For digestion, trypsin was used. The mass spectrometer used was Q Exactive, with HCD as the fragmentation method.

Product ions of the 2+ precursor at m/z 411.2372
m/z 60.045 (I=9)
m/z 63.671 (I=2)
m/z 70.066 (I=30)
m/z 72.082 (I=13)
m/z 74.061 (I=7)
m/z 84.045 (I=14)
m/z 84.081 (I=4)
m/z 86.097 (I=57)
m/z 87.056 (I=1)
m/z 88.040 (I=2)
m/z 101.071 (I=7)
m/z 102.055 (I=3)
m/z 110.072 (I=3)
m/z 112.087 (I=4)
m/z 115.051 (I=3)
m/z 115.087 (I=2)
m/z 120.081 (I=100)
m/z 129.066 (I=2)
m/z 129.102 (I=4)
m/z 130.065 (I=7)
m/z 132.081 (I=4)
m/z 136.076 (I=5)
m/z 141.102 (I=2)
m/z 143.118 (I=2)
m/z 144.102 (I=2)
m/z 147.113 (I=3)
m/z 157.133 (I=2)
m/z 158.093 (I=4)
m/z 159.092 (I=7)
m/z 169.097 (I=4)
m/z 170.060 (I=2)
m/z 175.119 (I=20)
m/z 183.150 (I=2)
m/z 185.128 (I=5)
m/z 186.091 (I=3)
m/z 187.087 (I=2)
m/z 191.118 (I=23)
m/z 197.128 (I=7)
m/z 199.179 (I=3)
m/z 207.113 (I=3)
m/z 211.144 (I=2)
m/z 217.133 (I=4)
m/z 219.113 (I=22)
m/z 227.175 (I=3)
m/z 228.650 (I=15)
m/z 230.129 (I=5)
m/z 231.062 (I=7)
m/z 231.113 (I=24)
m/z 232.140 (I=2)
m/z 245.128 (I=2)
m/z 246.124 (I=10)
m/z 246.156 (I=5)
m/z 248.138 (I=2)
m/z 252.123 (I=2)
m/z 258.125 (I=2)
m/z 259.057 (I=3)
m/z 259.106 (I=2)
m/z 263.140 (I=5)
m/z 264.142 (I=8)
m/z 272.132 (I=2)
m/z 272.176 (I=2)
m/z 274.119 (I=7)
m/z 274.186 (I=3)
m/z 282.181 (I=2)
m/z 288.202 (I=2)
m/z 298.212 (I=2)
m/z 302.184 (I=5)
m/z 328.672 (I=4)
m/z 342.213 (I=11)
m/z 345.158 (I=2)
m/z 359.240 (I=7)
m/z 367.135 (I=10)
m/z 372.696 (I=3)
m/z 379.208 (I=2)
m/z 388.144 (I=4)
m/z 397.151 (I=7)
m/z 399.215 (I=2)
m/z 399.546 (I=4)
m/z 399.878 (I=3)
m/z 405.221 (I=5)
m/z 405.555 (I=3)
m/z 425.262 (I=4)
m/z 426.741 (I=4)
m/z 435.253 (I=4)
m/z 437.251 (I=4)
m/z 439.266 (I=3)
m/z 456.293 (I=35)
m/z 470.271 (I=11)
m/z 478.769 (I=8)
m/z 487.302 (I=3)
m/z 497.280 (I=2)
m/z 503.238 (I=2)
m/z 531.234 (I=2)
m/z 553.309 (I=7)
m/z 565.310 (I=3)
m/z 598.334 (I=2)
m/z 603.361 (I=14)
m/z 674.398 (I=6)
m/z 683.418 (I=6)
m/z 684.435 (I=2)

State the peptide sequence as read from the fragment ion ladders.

Precursor: m/z 411.2372; charge: 2+; neutral mass: 820.460 Da.

y ladder, starting at 19.018 for water plus a proton, read from the C-terminus:
y1 175.119: +156.101 = R
y2 288.202: +113.083 = L/I
y3 359.240: +71.038 = A
y4 456.293: +97.053 = P
y5 603.361: +147.068 = F
y6 674.398: +71.037 = A
Step from the last y ion to MH+: 147.07 = F

The matched peptide is FAFPAIR, calculated mass 820.460 Da. Caveat: nothing in these steps tells L from I.

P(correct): 99%
Annotated peaks: imm(P) (70.066) | imm(L/I) (86.097) | imm(R-NH3) (112.087) | imm(F) (120.081) | internal-PA-CO (141.102) | internal-AI-CO (157.133) | y1-NH3 (158.093) | internal-PA (169.097) | y1 (175.119) | internal-AI (185.128) | a2 (191.118) | internal-FP-CO (217.133) | b2 (219.113) | y4^2+ (228.650) | internal-FP (245.128) | internal-PAI (282.181) | y2 (288.202) | y5^2+ (302.184) | y3-NH3 (342.213) | y3 (359.240) | y4-NH3 (439.266) | y4 (456.293) | y5 (603.361) | y6 (674.398)